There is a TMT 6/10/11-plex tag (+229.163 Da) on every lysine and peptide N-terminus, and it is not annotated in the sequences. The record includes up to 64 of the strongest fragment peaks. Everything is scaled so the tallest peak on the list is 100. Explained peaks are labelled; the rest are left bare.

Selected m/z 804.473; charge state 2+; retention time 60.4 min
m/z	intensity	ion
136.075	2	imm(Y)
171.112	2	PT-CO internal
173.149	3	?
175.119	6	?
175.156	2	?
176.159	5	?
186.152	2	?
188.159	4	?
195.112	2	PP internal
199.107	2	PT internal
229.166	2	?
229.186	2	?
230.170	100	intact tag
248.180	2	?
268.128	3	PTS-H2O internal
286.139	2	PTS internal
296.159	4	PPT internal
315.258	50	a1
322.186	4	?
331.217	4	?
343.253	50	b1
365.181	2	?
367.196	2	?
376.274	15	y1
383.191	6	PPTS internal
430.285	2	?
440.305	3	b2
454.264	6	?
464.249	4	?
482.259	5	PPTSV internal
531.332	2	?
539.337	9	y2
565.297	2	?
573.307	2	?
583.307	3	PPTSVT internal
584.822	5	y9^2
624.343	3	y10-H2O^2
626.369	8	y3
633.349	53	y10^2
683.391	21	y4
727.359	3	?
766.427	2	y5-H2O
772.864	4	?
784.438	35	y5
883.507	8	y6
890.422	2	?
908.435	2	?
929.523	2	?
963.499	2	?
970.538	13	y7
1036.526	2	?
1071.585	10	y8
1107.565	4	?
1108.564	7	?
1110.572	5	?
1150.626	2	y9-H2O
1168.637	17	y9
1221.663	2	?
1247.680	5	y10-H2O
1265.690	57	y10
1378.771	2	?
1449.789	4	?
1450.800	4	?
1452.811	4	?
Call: IPPTSVTGSYK
How sure: 0.99
Molecular formula: C68[13C]8H124N14[15N]2O21 | Theoretical neutral mass: 1606.9336 Da | Intensity explained: 82% | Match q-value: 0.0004 | Source protein: LD23292p (Mcr, Q9VLT3) | Residues: 191-201 | Organism: Drosophila melanogaster

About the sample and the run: Derived from Drosophila melanogaster. The digest was prepared with trypsin. Acquired on Orbitrap Fusion with HCD.